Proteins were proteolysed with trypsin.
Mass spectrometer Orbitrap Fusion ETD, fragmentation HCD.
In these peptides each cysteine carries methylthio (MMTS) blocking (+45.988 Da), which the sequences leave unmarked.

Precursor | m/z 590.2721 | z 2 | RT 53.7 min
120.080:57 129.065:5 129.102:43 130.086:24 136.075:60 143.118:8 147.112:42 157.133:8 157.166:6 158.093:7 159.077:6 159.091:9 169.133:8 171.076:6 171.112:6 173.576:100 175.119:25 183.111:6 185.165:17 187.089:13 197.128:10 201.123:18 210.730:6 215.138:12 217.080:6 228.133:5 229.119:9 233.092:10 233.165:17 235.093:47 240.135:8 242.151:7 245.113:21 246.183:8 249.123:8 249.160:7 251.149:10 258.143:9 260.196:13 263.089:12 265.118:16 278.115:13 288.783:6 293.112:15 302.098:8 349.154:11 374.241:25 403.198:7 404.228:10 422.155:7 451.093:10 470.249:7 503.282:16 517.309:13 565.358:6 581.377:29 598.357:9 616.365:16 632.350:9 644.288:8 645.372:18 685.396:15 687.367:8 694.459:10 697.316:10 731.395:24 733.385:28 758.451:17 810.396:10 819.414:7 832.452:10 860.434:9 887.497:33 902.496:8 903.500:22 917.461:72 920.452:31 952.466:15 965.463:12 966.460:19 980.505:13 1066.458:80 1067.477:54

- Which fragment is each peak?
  {"147.112": "y1 +K", "246.183": "y2 +V", "374.241": "y4 +GA", "503.282": "y5 +E", "616.365": "y6 +L", "731.395": "y7 +D", "860.434": "y8 +E", "917.461": "y9 +G", "1066.458": "y10 +C", "263.089": "b2 +IC", "129.102": "y1-H2O", "130.086": "y1-NH3", "598.357": "y6-H2O", "302.098": "b3-H2O", "235.093": "a2", "228.133": "int. GAV", "451.093": "int. CGED"}

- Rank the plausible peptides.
  ICGEDLEGAVK
Probability: 99%

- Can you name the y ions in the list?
  y1, y2, y4, y5, y6, y7, y8, y9 and y10.

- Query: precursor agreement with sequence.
  Computed m/z 590.2728, giving -1.3 ppm error.